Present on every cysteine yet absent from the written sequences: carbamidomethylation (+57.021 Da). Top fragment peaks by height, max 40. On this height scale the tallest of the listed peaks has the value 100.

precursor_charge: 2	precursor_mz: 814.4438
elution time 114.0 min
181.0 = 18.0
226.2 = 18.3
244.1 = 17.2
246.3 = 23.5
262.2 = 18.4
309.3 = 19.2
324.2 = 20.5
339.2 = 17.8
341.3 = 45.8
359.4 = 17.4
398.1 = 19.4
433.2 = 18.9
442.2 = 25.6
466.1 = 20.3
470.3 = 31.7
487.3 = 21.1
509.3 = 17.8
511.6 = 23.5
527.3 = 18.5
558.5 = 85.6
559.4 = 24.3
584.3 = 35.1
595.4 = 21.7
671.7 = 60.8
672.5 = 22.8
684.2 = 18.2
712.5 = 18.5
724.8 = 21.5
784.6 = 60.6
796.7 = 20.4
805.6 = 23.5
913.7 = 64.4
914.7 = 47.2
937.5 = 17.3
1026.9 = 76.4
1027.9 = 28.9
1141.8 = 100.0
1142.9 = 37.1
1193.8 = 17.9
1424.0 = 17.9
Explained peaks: 246.3 is y2 +AR, 359.4 is y3 +I, 558.5 is y5 +AQ, 671.7 is y6 +I, 784.6 is y7 +L, 913.7 is y8 +E, 1026.9 is y9 +I, 1141.8 is y10 +D, 684.2 is y12^2 +PQ, 1424.0 is y13 +G, 712.5 is y13^2, 262.2 is b3 +GFG, 244.1 is b3-18, 470.3 is b5-17, 584.3 is b6-18, 341.3 is b4-18 or y3-18, 487.3 is b5 or y4, 805.6 is p-18^2, 559.4 is y5+i, 672.5 is y6+i, 914.7 is y8+i, 1027.9 is y9+i, 1142.9 is y10+i
Best match: GFGPQDIELIAQIAR
How sure: almost certain
Mods: none
Elemental formula: C73H118N20O22
Calculated monoisotopic mass: 1626.8730 Da
Backbone bonds with an ion: 10 of 14
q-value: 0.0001
Protein's organism: Deinococcus radiodurans
Precursor neutral mass: 1626.873 Da
Residues whose order the peaks leave open: G1-F2, P4-Q5, A11-Q12, A14-R15

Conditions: The proteins underwent trypsin digestion. Fragment ions were generated by HCD. Fragments were measured at unit resolution, so match them within 0.5 m/z.